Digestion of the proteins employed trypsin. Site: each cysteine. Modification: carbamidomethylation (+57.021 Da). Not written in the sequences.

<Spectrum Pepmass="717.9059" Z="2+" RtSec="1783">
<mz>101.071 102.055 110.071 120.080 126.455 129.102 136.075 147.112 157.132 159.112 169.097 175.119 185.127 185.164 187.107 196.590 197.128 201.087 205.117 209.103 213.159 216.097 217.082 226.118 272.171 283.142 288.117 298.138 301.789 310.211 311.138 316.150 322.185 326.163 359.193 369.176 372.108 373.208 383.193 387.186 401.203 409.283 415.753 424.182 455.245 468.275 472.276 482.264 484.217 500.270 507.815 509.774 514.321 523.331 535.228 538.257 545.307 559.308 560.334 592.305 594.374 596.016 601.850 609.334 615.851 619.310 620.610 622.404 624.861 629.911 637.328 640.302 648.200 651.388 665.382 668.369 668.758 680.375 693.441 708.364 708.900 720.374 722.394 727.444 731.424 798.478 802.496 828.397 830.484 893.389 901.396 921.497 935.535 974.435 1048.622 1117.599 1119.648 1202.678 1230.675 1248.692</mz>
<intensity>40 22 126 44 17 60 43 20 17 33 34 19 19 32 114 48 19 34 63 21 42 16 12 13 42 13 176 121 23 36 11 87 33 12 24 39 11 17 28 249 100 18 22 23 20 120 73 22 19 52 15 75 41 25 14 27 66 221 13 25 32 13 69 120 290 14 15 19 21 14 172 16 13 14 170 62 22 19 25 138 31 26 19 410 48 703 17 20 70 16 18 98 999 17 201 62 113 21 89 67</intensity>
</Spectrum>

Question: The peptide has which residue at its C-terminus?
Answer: S, serine.

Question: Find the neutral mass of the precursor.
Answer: By the relation M = (m/z − 1.00728) × 2, M is 1433.797 Da.

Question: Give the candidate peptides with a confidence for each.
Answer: VSEALHAGRPVIVS - 99%

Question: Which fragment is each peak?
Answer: 102.06 = imm. E, 110.07 = imm. H, 157.13 = internal-AL-CO, 159.11 = a2, 169.10 = b2-H2O, 185.13 = internal-AL, 185.16 = internal-VI-CO, 187.11 = b2, 197.13 = internal-PV, 201.09 = internal-EA, 205.12 = y2, 209.10 = internal-HA, 213.16 = internal-VI, 217.08 = internal-SE, 288.12 = internal-SEA, 298.14 = b3-H2O, 310.21 = internal-PVI, 316.15 = b3, 322.19 = internal-ALH, 359.19 = a4, 369.18 = b4-H2O, 383.19 = b8²⁺, 387.19 = b4, 401.20 = internal-SEAL, 468.28 = y9²⁺, 472.28 = a5, 482.26 = b5-H2O, 500.27 = b5, 509.77 = b10²⁺, 514.32 = y5, 559.31 = b11²⁺, 560.33 = y11²⁺, 609.33 = a6, 615.85 = b12²⁺, 619.31 = b6-H2O, 624.86 = y12²⁺, 637.33 = b6, 665.38 = b13²⁺, 668.37 = y13²⁺, 708.36 = b7, 708.90 = parent-H2O²⁺, 727.44 = y7, 798.48 = y8, 921.50 = b9, 935.54 = y9, 1048.62 = y10, 1117.60 = b11, 1119.65 = y11, 1230.68 = b12, 1248.69 = y12